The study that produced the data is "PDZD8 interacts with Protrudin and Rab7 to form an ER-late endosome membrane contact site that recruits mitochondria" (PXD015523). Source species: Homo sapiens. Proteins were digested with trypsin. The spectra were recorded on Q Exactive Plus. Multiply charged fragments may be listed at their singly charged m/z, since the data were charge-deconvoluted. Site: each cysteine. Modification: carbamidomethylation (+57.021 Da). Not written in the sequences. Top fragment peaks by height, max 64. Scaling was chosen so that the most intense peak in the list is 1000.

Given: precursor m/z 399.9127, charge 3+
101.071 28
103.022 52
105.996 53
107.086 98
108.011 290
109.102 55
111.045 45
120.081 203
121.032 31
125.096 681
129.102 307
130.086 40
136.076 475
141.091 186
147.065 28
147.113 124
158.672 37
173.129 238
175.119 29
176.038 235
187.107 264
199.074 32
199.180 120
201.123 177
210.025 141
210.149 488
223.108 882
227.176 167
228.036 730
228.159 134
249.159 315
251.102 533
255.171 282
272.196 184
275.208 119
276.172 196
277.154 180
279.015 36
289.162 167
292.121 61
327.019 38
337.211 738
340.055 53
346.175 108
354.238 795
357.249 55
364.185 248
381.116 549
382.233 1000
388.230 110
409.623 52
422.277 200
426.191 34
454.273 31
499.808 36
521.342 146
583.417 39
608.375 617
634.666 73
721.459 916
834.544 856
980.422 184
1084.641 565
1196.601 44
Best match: ISYLLSVFKK
Confidence: 0.99
Molecular formula: C59H96N12O14
Precursor mass error: -0.5 ppm
Explained intensity: 34%
Bond coverage: 9 of 9
Source protein: Inositol 1,4,5-trisphosphate-gated calcium channel ITPR3 (ITPR3, Q14573)
Peak assignments: immonium F 120.081 | y1-H2O 129.102 | y1-NH3 130.086 | immonium Y 136.076 | y1 147.113 | a2 173.129 | b2 201.123 | y2 275.208 | b3-H2O 346.175 | b3 364.185 | y3 422.277 | y4 521.342 | y5 608.375 | y6 721.459 | y7 834.544 | y9 1084.641